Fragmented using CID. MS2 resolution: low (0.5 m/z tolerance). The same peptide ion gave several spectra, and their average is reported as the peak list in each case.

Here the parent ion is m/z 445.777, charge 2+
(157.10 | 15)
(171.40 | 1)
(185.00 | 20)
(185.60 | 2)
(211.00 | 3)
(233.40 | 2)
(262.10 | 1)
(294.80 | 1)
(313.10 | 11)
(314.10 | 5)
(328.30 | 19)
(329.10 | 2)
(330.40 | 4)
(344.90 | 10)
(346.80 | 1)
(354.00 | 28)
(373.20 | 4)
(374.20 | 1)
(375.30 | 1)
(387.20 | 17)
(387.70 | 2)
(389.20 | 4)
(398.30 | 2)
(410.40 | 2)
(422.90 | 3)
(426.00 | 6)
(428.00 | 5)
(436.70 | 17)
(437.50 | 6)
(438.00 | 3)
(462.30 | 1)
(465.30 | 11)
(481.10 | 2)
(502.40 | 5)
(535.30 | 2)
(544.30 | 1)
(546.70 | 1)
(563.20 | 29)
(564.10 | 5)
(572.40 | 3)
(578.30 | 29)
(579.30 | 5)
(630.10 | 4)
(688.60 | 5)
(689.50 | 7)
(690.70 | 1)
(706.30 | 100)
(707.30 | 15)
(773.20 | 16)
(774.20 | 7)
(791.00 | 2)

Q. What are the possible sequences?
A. AIQLHPLV
Confidence: very high

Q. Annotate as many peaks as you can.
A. 157.10 (a2) | 185.00 (b2) | 313.10 (b3) | 328.30 (y3) | 387.20 (b7^2) | 436.70 (prec-H2O^2) | 465.30 (y4) | 535.30 (a5) | 563.20 (b5) | 564.10 (b5+i) | 578.30 (y5) | 579.30 (y5+i) | 706.30 (y6) | 707.30 (y6+i)

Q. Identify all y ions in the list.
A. y3, y4, y5 and y6.